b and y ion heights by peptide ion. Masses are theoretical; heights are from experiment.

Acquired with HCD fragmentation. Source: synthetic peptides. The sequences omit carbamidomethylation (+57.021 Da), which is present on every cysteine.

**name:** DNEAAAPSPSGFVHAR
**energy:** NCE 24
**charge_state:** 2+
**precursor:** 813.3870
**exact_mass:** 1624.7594
#1 175.119/200 [y1]
#2 230.077/300 [b2]
#3 246.156/200 [y2]
#4 359.120/800 [b3]
#5 383.215/300 [y3]
#6 430.157/1200 [b4]
#7 435.733/100 [y8^2]
#8 482.283/200 [y4]
#9 501.194/1899 [b5]
#10 527.775/1000 [y10^2]
#11 563.294/1000 [y11^2]
#12 572.231/2300 [b6]
#13 598.812/300 [y12^2]
#14 634.331/400 [y13^2]
#15 686.373/100 [y6]
#16 698.852/200 [y14^2]
#17 755.873/400 [y15^2]
#18 870.458/900 [y8]
#19 957.490/300 [y9]
#20 1054.543/10000 [y10]
#21 1125.580/2100 [y11]
#22 1196.617/1000 [y12]
#23 1267.654/300 [y13]
END

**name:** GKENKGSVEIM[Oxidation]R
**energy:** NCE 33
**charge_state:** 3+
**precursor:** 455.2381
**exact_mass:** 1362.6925
#1 175.119/3250 [y1]
#2 186.124/6250 [b2]
#3 218.123/500 [y3^2]
#4 279.156/250 [b5^2]
#5 307.666/500 [b6^2]
#6 315.166/1375 [b3]
#7 322.154/2375 [y2]
#8 332.178/625 [y5^2]
#9 351.182/750 [b7^2]
#10 400.717/250 [b8^2]
#11 429.209/1625 [b4]
#12 435.238/6250 [y3]
#13 465.238/1125 [b9^2]
#14 468.253/2876 [y8^2]
#15 521.780/375 [b10^2]
#16 525.274/2000 [y9^2]
#17 557.304/1375 [b5]
#18 564.281/10000 [y4]
#19 589.795/4375 [y10^2]
#20 614.326/750 [b6]
#21 663.349/2500 [y5]
#22 701.358/1500 [b7]
#23 750.381/2000 [y6]
#24 800.426/500 [b8]
#25 807.403/5498 [y7]
#26 929.469/625 [b9]
#27 935.498/625 [y8]
END

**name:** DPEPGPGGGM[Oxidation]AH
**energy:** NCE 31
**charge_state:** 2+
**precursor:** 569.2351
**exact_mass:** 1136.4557
#1 156.077/3401 [y1]
#2 213.087/4099 [b2]
#3 321.637/2700 [y7^2]
#4 342.130/5498 [b3]
#5 350.148/1700 [y8^2]
#6 374.149/100 [y3]
#7 398.674/8701 [y9^2]
#8 431.171/200 [y4]
#9 439.182/300 [b4]
#10 463.195/400 [y10^2]
#11 488.192/700 [y5]
#12 496.204/400 [b5]
#13 511.722/200 [y11^2]
#14 545.214/700 [y6]
#15 642.266/2100 [y7]
#16 699.288/2000 [y8]
#17 796.341/10000 [y9]
#18 925.383/300 [y10]
#19 982.393/100 [b11]
END